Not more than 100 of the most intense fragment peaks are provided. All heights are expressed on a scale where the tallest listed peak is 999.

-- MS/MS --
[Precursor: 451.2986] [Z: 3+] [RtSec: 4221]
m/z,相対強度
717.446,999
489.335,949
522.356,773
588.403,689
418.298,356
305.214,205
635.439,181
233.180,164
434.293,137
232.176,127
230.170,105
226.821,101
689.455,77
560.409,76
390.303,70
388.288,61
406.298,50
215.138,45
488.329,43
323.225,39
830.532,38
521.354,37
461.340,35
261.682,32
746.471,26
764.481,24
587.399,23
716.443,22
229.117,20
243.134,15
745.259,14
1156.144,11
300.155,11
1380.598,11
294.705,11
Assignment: (+304.21)-LAVELAK(+304.21)
Est. probability: 95%
PTMs: a TMTpro tag on the N-terminus and a TMTpro tag on K7
Matched intensity: 85%
Bond coverage: 5 of 6
Precursor neutral mass: 1350.874 Da
Assigned peaks:
y2+ +AK(+304.21)	522.36
y2++	261.68
y3+ +L	635.44
y4+ +E	764.48
b1+ +(+304.21)-L	418.30
b2+ +A	489.34
b3+ +V	588.40
b4+ +E	717.45
b5+ +L	830.53
y1-NH3+	434.29
y4-H2O+	746.47
a1+	390.30
a2+	461.34
a3+	560.41
a4+	689.46
int EL-CO	215.14
int VE	229.12
int EL	243.13
int AVE	300.16
whole tag	305.21

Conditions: The peptides result from digestion with trypsin. Instrument | Orbitrap Fusion Lumos.